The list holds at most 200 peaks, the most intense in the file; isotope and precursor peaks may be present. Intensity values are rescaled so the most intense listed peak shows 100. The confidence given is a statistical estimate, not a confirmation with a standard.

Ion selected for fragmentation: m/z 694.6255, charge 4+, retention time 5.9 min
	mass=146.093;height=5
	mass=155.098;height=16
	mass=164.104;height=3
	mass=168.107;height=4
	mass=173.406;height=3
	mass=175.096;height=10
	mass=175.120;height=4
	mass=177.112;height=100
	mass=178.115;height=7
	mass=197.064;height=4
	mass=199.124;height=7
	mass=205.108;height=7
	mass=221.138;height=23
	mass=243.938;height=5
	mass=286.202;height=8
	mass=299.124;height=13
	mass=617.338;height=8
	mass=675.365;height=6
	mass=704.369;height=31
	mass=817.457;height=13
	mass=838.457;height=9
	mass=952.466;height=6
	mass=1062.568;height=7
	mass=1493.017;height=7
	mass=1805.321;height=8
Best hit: NSLFVLPYEQREALNALISGISNAR (60%)
Annotation: 704.369 = y7+; 817.457 = y8+; 617.338 = y6+; 175.120 = y1+

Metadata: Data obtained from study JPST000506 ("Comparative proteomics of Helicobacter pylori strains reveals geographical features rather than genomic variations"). The sample: organism: Helicobacter pylori. Digest: trypsin.